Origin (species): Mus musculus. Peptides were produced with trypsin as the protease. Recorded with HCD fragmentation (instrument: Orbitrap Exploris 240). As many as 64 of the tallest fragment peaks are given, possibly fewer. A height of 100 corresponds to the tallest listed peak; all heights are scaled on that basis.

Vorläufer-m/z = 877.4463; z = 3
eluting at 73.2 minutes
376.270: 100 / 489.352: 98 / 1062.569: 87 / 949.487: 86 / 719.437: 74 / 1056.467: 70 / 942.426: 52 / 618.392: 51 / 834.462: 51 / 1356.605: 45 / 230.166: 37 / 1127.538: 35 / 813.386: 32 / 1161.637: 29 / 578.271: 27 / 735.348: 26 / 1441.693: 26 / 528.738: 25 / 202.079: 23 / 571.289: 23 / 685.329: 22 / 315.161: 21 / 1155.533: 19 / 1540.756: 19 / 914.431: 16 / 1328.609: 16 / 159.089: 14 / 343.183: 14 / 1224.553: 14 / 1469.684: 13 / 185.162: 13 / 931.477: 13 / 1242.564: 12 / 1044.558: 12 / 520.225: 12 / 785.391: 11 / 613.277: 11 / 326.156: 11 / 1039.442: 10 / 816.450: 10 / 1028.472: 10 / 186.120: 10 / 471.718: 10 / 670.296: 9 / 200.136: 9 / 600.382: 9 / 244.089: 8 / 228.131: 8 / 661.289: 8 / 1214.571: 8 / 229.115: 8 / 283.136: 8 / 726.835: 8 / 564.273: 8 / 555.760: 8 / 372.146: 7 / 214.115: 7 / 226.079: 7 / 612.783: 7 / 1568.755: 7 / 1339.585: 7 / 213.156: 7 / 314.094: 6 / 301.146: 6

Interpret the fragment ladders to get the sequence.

For the precursor at m/z 877.4463 in charge state 3+, the neutral mass is 2629.317 Da.

y-ion series, C-terminus onward, starting at 19.018 (water plus a proton):
y1 376.270: +357.252 = K(+229.16)
y2 489.352: +113.082 = L/I
y3 618.392: +129.040 = E
y4 719.437: +101.045 = T
y5 834.462: +115.025 = D
y6 949.487: +115.025 = D
y7 1062.569: +113.082 = L/I
y8 1161.637: +99.068 = V
Final y -> MH+: 1468.69 = an unresolved gap

b series, N-terminal end first, starting from the mass of a proton (1.007):
b2 343.183: +342.176 = perhaps R + W (order unknown)
b4 571.289: +228.106 = perhaps D + L/I, or E + V, or M + P (order unknown)
b5 685.329: +114.040 = N
b6 813.386: +128.057 = Q
b7 942.426: +129.040 = E
b8 1056.467: +114.041 = N
b9 1155.533: +99.066 = V
b10 1242.564: +87.031 = S
b11 1356.605: +114.041 = N
b12 1469.684: +113.079 = L/I
b13 1568.755: +99.071 = V

These singly charged ions give only part of the sequence: (342.176 Da)(228.106 Da)NQENVSNLVLDDTELK(+229.16). L is written for L/I.

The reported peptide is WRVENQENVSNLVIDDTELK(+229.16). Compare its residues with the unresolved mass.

WR weighs 342.180, for the gap of 342.176.
VE weighs 228.111, for the gap of 228.106.
Its calculated mass is 2629.355 Da, and the precursor gives 2629.317.

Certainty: 0.99
Matched peaks: 376.270 y1 | 489.352 y2 | 618.392 y3 | 719.437 y4 | 834.462 y5 | 949.487 y6 | 1062.569 y7 | 1161.637 y8 | 343.183 b2 | 571.289 b4 | 685.329 b5 | 813.386 b6 | 942.426 b7 | 471.718 b7 2+ | 1056.467 b8 | 528.738 b8 2+ | 1155.533 b9 | 578.271 b9 2+ | 1242.564 b10 | 1356.605 b11 | 1469.684 b12 | 735.348 b12 2+ | 1568.755 b13 | 600.382 y3-H2O | 816.450 y5-H2O | 931.477 y6-H2O | 1044.558 y7-H2O | 326.156 b2-NH3 | 1039.442 b8-NH3 | 520.225 b8-NH3 2+ | 1224.553 b10-H2O | 612.783 b10-H2O 2+ | 613.277 b10-NH3 2+ | 1339.585 b11-NH3 | 670.296 b11-NH3 2+ | 726.835 b12-NH3 2+ | 785.391 a6 | 914.431 a7 | 1028.472 a8 | 1127.538 a9 | 1214.571 a10 | 1328.609 a11 | 1441.693 a12 | 1540.756 a13 | 185.162 int. LV-CO | 186.120 int. NV-CO | 200.136 int. NL-CO | 202.079 int. SN | 213.156 int. LV | 214.115 int. NV | 226.079 int. EN-H2O | 228.131 int. NL | 229.115 int. VE | 244.089 int. EN | 283.136 int. NVS-H2O | 301.146 int. NVS | 315.161 int. SNL | 372.146 int. ENQ | 159.089 imm W | 230.166 cleaved tag